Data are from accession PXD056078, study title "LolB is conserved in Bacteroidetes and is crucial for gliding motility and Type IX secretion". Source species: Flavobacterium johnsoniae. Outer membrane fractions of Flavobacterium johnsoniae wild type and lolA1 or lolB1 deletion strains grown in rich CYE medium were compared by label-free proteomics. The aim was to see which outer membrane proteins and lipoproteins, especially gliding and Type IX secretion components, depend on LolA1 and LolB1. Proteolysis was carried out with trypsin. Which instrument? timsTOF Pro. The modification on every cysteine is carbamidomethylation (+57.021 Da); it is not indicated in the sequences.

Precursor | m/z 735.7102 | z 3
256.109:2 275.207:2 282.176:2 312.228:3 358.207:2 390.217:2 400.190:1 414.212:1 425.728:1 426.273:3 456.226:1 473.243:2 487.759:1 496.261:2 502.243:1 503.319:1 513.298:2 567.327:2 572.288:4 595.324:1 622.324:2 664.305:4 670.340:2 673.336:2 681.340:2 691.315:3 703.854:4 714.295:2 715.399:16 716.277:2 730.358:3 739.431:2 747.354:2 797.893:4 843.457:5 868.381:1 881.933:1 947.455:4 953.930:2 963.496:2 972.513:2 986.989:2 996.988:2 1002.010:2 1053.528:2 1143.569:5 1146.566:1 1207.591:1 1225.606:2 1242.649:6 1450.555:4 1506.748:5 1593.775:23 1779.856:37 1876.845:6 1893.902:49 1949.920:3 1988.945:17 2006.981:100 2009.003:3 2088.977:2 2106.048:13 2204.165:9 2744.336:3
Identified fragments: [(275.21, "y2"), (312.23, "b3"), (358.21, "y6++"), (414.21, "int LNW"), (426.27, "b4"), (503.32, "y4"), (572.29, "y10++"), (595.32, "b5-NH3"), (715.40, "y6"), (843.46, "y7"), (947.46, "y16++"), (963.50, "b8"), (972.51, "y8"), (1053.53, "y18++"), (1143.57, "y10"), (1225.61, "y11-NH3"), (1242.65, "y11"), (1506.75, "y13"), (1593.78, "y14"), (1779.86, "y15"), (1893.90, "y16"), (2006.98, "y17"), (2106.05, "y18")]
Peptide: VVLNWSTYVGNEQPDIDKK - almost certain, 99%
Mods: none; Formula: C99H153N25O32; Monoisotopic mass: 2204.1113 Da; Precursor error: -1.2 ppm; Intensity explained: 72%; Bond coverage: 13 of 18; Neutral mass: 2204.109 Da; Stretches of unproven order: T7-Y8, G10-N11, P14-D15, I16-D17